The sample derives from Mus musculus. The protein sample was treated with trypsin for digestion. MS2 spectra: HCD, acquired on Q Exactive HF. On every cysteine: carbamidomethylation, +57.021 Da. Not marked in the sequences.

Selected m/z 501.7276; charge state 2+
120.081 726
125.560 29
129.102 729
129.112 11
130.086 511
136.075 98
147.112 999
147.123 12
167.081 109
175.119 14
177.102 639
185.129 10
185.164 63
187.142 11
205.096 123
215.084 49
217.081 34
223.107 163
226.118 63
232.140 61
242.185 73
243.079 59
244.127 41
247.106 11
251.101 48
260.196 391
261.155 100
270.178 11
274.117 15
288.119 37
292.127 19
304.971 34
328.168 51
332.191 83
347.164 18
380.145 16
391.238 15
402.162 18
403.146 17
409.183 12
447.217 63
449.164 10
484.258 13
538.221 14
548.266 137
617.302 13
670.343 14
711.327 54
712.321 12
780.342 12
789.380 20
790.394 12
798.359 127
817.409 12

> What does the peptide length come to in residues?
Its length is 9 residues.

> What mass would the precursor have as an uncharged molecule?
The m/z less the proton mass (1.00728), all multiplied by 2, is 1001.441 Da.

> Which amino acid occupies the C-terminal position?
It is lysine (K).

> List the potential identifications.
  GFSYTDANK [0.99]

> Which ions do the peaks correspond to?
ion	m/z
y1	147.112
y1-H2O	129.102
immonium F	120.081
a2	177.102
y1-NH3	130.086
internal-SY-CO	223.107
y5	548.266
y7	798.359
b2	205.096
y2	261.155
immonium Y	136.075
y3	332.191
y4	447.217
y6	711.327
internal-SY	251.101
y2-NH3	244.127
internal-TDA	288.119
internal-TD	217.081
b3	292.127
y6-H2O++	347.164
internal-TDAN	402.162
internal-YTD	380.145
b3-H2O	274.117
y7-H2O	780.342

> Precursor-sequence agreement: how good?
Calculated m/z: 501.7300; error: -4.8 ppm.

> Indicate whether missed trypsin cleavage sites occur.
None present.

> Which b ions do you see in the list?
b2 and b3.